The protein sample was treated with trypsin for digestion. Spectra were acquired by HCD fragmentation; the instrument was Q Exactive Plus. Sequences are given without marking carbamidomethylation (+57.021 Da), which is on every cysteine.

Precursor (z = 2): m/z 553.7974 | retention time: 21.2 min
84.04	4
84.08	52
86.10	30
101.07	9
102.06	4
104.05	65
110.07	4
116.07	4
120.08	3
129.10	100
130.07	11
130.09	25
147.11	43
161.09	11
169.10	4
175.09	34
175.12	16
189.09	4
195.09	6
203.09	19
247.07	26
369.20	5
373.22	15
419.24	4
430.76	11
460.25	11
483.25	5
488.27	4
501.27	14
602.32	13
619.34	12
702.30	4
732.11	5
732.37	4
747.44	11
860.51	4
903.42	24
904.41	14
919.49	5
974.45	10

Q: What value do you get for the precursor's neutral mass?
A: 1105.580 Da, where the mass equals 2 times (m/z − 1.00728).

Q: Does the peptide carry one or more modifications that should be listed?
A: No modifications to list.

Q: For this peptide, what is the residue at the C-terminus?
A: Lysine (K)

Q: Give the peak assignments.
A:
ion	m/z
y1	147.11
y6	619.34
y7	747.44
y8^2	430.76
b2	247.07
y1-18	129.10
y1-17	130.09
K-17 immonium	84.08
L/I immonium	86.10
M immonium	104.05

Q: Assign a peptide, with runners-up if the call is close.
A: MDLKDTGAKK
Match confidence: 99%

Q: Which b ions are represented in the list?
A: b2.

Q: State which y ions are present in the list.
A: y1, y6, y7 and y8.

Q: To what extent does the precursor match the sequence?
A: Expected m/z 553.7973; deviation +0.1 ppm.